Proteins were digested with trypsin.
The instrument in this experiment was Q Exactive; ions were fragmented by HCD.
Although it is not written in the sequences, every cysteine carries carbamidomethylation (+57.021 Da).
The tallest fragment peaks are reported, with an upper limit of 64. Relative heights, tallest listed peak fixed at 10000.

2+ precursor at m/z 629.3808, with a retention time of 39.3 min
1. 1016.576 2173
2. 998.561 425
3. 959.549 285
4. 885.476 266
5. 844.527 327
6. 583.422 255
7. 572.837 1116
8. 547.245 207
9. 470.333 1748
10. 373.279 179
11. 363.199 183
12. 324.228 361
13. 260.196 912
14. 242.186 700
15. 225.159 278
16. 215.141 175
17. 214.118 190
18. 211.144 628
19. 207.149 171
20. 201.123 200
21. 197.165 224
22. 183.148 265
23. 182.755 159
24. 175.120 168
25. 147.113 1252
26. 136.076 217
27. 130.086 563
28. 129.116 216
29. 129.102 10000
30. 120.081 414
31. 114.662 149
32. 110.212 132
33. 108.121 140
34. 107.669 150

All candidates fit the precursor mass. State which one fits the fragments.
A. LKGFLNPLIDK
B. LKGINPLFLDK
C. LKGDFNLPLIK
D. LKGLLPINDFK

Answer: C

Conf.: 99%
Peaks accounted for: Imm-F = 120.08 | y(1)-H2O+ = 129.10 | y(1)-NH3+ = 130.09 | y(1)+ = 147.11 | int. LP-CO = 183.15 | int. LP = 211.14 | b(2)-NH3+ = 225.16 | b(2)+ = 242.19 | y(2)+ = 260.20 | int. LPL = 324.23 | y(3)+ = 373.28 | y(4)+ = 470.33 | y(10)++ = 572.84 | y(5)+ = 583.42 | y(7)+ = 844.53 | b(8)+ = 885.48 | y(8)+ = 959.55 | b(9)+ = 998.56 | y(9)+ = 1016.58